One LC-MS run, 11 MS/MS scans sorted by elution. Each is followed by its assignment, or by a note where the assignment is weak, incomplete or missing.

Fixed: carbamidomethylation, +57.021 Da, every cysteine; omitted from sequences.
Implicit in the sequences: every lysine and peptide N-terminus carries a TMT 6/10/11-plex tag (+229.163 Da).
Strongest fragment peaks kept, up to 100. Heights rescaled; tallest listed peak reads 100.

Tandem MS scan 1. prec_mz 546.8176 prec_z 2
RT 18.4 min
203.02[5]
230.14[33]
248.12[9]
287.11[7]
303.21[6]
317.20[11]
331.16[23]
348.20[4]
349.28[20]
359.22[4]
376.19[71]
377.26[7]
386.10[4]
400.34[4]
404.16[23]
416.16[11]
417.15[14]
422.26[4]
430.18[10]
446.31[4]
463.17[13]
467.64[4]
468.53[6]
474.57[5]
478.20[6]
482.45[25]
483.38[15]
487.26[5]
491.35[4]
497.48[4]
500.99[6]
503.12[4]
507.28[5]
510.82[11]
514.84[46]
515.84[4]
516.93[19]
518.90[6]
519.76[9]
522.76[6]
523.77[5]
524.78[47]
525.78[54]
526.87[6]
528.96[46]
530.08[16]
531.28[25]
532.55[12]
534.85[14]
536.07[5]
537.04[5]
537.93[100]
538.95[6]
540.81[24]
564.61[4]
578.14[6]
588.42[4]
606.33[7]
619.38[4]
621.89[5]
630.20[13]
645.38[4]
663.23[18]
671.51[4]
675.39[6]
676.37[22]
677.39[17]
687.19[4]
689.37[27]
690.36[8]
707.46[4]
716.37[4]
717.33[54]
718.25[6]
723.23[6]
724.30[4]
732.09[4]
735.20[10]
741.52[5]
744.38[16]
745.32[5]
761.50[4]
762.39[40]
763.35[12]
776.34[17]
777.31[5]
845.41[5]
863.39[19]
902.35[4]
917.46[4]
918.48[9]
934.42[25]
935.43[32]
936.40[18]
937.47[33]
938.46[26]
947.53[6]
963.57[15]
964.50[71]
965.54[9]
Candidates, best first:
1. SLVM(+15.99)ELR 60%
Neutral mass: 1091.621 Da
Fragment matches: 317.20 = b(1), 417.15 = y(3), 430.18 = b(2), 537.93 = precursor-H2O(2+), 645.38 = y(5)-H2O, 663.23 = y(5), 676.37 = b(4), 776.34 = y(6), 777.31 = y(6) 13C, 918.48 = b(6)

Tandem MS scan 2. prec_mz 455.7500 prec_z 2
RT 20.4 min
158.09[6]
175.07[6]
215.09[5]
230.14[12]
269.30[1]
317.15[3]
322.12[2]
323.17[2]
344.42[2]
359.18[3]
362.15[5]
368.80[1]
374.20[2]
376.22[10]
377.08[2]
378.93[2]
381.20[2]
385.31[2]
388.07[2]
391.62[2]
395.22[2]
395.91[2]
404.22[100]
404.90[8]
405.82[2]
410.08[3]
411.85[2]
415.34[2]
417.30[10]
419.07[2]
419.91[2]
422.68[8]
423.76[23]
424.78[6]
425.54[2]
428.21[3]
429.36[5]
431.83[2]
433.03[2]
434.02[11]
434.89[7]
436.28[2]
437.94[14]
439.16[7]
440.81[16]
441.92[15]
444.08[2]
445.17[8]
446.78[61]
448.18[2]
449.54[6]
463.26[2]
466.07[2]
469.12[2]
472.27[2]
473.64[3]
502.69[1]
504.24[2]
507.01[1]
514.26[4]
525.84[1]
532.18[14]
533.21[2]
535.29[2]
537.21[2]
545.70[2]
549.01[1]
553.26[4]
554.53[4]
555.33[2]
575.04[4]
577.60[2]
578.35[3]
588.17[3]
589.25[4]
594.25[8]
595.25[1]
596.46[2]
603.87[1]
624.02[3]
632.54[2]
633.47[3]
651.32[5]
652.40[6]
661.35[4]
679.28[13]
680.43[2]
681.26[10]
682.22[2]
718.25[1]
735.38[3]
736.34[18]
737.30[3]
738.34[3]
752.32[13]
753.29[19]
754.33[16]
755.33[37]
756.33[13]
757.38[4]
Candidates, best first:
1. SGASFGR 85%
Monoisotopic mass: 909.4871 Da; Bonds covered: 5 of 6; Source protein: Methyl-CpG-binding domain protein 1 (Mbd1, Q9Z2E2); Neutral mass: 909.485 Da
Fragment matches: 175.07 = y(1), 215.09 = y(2)-NH3, 317.15 = b(1), 362.15 = y(3)-NH3, 417.30 = a(3), 445.17 = b(3), 446.78 = precursor-H2O(2+), 448.18 = y(4)-H2O, 504.24 = a(4), 514.26 = b(4)-H2O, 532.18 = b(4), 533.21 = b(4) 13C, 594.25 = y(6), 595.25 = y(6) 13C, 651.32 = a(5), 661.35 = b(5)-H2O, 679.28 = b(5), 680.43 = b(5) 13C, 736.34 = b(6), 737.30 = b(6) 13C

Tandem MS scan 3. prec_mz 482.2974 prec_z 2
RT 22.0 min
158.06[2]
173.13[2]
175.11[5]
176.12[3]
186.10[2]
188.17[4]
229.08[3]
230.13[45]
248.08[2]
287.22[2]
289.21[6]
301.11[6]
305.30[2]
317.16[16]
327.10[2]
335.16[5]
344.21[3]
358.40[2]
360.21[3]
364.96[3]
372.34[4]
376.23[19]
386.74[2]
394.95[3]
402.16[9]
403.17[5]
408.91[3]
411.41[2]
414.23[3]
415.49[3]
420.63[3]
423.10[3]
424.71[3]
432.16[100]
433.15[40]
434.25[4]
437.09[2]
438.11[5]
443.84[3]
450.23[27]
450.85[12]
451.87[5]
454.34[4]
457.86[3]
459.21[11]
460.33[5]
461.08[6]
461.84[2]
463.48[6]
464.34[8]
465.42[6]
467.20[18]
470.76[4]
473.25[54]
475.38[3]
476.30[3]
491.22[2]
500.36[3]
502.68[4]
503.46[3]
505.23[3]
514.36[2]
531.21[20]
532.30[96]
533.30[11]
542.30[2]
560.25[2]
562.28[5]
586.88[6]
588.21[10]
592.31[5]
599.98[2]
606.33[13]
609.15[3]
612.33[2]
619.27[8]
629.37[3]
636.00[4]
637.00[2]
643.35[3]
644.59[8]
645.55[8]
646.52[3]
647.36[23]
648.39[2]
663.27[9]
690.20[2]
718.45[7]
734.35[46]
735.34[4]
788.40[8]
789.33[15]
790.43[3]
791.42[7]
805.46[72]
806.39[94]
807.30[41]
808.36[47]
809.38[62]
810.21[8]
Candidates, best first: unknown
Neutral mass: 962.580 Da

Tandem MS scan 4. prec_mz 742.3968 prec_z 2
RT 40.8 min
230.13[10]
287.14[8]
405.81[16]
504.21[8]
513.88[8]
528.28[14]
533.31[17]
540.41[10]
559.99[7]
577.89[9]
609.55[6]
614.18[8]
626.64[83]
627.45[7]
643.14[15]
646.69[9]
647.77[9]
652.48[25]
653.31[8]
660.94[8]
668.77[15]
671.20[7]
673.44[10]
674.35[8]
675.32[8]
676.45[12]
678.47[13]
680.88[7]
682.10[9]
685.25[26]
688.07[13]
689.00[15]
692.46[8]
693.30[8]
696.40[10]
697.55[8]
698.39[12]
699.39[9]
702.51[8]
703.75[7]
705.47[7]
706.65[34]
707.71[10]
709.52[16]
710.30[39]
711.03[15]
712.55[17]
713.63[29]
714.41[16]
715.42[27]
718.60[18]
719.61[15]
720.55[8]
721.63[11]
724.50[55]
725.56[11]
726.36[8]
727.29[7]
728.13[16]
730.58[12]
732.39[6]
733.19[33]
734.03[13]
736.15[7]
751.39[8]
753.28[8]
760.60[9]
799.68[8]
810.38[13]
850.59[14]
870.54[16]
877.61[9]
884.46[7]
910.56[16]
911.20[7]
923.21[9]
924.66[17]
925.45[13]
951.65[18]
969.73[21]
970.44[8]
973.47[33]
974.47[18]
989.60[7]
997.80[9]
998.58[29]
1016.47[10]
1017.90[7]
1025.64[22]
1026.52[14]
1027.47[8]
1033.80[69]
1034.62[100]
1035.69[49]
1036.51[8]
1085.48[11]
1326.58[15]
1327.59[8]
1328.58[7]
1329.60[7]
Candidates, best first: no reliable match
Neutral mass: 1482.779 Da

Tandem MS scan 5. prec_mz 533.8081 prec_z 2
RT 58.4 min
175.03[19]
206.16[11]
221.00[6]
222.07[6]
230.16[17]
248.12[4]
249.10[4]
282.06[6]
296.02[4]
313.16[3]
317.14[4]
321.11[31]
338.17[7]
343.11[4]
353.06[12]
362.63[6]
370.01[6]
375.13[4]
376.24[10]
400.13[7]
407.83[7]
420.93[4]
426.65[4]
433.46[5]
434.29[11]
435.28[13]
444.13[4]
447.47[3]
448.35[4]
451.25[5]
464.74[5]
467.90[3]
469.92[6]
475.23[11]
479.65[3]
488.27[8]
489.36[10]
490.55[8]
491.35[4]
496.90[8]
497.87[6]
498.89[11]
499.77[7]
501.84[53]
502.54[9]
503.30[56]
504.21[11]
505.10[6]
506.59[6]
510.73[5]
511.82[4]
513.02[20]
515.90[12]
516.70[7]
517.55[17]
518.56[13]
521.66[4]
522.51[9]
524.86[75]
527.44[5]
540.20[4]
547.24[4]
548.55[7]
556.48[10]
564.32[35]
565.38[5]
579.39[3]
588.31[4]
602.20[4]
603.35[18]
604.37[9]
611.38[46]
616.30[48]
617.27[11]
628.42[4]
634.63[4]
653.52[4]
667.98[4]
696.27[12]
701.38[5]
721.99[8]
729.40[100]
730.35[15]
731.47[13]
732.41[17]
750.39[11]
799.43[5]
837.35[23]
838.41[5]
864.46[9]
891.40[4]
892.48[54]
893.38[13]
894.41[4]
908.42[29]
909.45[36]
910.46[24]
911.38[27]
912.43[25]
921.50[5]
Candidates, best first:
1. SGEILYR 50%
Neutral mass: 1065.602 Da
Fragment matches: 175.03 = y(1), 317.14 = b(1), 321.11 = y(2)-NH3, 338.17 = y(2), 451.25 = y(3), 475.23 = a(3), 503.30 = b(3), 504.21 = b(3) 13C, 524.86 = precursor-H2O(2+), 564.32 = y(4), 565.38 = y(4) 13C, 588.31 = a(4), 616.30 = b(4), 617.27 = b(4) 13C, 701.38 = a(5), 729.40 = b(5), 730.35 = b(5) 13C, 732.41 = y(6)-H2O, 750.39 = y(6), 864.46 = a(6), 892.48 = b(6), 893.38 = b(6) 13C

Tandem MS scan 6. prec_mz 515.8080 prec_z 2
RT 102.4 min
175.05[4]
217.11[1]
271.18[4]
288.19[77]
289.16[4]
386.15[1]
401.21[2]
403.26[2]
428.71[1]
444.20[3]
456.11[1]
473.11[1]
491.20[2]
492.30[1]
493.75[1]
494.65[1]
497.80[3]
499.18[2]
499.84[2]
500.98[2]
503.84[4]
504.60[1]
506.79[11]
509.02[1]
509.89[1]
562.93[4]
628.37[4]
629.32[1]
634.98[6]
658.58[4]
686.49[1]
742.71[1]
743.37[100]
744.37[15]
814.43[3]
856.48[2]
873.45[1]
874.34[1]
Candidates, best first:
1. GVLEDLR 75%
2. GVLEDIR 5%
Neutral mass: 1029.601 Da
Fragment matches, assuming the first: 175.05 = y(1), 271.18 = y(2)-NH3, 288.19 = y(2), 403.26 = y(3), 506.79 = precursor-H2O(2+), 628.37 = b(4), 629.32 = b(4) 13C, 743.37 = b(5), 744.37 = y(6), 856.48 = b(6)

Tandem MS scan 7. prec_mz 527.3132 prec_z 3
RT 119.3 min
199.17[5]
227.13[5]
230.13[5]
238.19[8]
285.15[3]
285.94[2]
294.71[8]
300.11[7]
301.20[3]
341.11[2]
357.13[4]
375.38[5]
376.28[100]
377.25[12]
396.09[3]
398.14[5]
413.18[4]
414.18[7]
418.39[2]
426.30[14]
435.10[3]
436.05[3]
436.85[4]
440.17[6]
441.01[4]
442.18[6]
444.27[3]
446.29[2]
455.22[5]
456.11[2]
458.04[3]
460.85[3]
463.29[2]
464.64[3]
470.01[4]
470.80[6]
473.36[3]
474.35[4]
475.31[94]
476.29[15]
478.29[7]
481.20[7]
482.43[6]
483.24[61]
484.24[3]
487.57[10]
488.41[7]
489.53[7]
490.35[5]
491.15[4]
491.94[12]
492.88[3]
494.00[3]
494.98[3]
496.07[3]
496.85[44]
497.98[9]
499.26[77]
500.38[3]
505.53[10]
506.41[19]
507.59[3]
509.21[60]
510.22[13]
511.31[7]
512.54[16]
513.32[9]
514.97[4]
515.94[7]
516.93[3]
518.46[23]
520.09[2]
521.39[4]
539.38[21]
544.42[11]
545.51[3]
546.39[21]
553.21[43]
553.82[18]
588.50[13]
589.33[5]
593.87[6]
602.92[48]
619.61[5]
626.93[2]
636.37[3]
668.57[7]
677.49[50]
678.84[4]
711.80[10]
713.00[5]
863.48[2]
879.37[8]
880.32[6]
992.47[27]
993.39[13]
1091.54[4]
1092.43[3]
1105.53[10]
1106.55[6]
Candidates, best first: no peptide assigned
Neutral mass: 1578.918 Da

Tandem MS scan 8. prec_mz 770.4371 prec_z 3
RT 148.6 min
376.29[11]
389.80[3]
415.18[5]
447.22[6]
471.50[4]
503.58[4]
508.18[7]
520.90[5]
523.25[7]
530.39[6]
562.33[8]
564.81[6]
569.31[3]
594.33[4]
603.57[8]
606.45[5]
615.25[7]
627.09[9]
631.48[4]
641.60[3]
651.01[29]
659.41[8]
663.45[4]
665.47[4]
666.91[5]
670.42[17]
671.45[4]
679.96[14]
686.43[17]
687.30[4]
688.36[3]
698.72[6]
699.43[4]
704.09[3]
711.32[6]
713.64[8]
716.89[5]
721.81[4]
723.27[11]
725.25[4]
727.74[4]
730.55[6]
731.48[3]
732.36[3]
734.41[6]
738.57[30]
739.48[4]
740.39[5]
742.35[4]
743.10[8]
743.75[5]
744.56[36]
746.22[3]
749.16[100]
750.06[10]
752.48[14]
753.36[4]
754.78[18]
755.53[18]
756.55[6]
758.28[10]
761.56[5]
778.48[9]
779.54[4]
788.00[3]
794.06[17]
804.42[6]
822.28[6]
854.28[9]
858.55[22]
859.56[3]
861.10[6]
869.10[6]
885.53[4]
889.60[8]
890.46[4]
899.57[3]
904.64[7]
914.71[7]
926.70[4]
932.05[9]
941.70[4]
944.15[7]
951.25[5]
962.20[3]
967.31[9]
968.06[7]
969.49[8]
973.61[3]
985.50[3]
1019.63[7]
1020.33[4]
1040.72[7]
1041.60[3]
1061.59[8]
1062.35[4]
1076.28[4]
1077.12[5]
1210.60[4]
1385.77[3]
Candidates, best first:
1. KLEGELTEEVEM(+15.99)AK 80%
Neutral mass: 2308.289 Da
Fragment matches: 376.29 = y(1), 447.22 = y(2), 594.33 = y(3), 679.96 = b(8)(2+), 723.27 = y(4), 744.56 = b(9)(2+), 794.06 = b(10)(2+), 858.55 = b(11)(2+) or a(4), 932.05 = b(12)(2+), 967.31 = b(13)(2+)

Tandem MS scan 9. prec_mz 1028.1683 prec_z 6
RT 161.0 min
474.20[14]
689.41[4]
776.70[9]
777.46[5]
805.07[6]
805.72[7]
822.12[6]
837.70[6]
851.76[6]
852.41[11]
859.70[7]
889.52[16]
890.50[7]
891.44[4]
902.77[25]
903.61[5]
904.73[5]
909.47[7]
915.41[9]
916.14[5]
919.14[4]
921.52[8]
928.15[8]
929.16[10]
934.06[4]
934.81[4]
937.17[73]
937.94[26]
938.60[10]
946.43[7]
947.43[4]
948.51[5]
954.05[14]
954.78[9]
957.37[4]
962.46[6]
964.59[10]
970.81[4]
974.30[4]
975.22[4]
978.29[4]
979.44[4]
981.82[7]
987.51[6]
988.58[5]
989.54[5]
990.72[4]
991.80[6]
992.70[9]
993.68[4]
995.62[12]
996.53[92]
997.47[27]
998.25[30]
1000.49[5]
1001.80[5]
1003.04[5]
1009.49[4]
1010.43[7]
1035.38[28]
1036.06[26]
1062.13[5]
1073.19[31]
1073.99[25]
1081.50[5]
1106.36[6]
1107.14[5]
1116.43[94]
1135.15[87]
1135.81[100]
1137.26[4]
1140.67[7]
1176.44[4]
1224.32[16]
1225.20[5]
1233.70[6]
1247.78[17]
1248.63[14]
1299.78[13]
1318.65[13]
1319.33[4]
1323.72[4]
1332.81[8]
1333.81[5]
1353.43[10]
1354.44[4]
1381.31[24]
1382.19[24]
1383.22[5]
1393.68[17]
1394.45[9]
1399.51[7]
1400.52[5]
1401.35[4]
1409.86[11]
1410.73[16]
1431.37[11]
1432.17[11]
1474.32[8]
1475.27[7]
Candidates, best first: unassigned
Neutral mass: 6162.966 Da

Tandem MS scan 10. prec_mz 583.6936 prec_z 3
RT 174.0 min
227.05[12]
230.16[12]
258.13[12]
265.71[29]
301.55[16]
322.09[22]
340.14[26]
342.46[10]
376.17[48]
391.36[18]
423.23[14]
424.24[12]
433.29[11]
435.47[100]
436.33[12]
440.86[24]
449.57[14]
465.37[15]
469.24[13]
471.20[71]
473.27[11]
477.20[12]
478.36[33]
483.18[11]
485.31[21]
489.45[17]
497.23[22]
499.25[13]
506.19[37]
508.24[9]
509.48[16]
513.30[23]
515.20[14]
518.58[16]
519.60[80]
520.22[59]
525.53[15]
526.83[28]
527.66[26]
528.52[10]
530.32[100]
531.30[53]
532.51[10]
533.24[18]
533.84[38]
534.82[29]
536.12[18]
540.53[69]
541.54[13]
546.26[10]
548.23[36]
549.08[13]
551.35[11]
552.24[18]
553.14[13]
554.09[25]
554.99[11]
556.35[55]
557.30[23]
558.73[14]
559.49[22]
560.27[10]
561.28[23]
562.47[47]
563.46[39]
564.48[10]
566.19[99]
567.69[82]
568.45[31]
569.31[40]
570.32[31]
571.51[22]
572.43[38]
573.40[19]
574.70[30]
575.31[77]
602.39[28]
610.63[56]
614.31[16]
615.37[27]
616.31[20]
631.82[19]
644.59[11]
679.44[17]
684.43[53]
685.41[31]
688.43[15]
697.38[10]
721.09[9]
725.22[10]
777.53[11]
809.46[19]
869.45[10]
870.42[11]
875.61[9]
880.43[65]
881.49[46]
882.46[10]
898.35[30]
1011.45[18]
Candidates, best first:
1. NAGLVPVPELPGK 75%
Neutral mass: 1748.059 Da
Fragment matches: 376.17 = y(1), 391.36 = b(6)(2+), 433.29 = y(2), 435.47 = y(6)(2+), 440.86 = b(7)(2+), 489.45 = b(8)(2+), 530.32 = y(3), 533.24 = y(8)(2+), 610.63 = b(10)(2+), 684.43 = b(5), 685.41 = b(5) 13C, 869.45 = y(6), 880.43 = b(7), 881.49 = b(7) 13C

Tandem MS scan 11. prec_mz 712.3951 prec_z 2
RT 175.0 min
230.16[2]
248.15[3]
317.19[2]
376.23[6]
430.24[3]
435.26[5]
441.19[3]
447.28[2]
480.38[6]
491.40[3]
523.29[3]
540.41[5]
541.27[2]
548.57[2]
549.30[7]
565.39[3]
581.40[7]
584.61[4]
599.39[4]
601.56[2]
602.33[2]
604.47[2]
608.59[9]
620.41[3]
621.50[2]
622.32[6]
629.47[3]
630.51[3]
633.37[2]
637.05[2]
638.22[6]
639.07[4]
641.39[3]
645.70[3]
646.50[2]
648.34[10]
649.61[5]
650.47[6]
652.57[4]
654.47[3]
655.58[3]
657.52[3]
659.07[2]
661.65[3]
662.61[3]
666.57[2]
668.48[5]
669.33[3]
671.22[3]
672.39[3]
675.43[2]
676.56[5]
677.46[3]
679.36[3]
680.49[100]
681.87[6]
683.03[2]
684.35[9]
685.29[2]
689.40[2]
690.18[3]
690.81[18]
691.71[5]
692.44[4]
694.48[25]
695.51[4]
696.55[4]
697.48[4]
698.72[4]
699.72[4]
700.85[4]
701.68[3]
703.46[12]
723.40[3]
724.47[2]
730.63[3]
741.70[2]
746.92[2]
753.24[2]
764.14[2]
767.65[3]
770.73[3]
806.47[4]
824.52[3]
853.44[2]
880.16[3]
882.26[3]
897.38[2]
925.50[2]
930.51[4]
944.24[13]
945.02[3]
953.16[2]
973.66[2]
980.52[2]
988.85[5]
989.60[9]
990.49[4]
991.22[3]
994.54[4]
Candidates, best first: no peptide assigned
Neutral mass: 1422.776 Da

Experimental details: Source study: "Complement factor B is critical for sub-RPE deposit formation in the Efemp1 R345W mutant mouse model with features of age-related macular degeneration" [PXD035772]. In terms of species, the sample is from Mus musculus. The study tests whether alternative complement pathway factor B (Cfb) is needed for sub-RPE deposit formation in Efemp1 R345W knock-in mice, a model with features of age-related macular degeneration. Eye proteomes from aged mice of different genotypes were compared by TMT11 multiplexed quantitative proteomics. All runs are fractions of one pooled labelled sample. Protease used: trypsin. Instrument used: Orbitrap Fusion Lumos. Fragmentation used: CID. Fragment m/z values are accurate only to about 0.5.